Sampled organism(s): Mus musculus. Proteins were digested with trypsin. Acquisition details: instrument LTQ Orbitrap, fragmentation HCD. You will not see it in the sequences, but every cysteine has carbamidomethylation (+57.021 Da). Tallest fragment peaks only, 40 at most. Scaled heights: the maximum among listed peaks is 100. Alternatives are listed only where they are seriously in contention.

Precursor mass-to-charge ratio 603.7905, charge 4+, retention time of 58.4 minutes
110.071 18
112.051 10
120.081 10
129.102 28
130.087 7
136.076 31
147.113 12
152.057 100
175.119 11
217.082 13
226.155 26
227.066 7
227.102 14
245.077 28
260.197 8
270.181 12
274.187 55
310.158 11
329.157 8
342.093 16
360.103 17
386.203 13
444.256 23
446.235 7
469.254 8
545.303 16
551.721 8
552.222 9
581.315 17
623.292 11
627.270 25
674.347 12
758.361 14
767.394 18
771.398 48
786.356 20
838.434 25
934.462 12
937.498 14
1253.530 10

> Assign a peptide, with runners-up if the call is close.
RGDFFYHSENPKYPEVGDVR (99%)

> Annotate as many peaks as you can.
110.071 -> immonium H, 120.081 -> immonium F, 136.076 -> immonium Y, 175.119 -> y1, 217.082 -> int SE, 226.155 -> int PK, 227.102 -> int PE, 274.187 -> y2, 329.157 -> b3, 386.203 -> y7++, 446.235 -> y4, 545.303 -> y5, 623.292 -> b5, 627.270 -> b10++, 674.347 -> y6, 758.361 -> a6, 771.398 -> y7, 786.356 -> b6, 934.462 -> y8, 1253.530 -> b10

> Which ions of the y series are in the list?
y1, y2, y4, y5, y6, y7 and y8.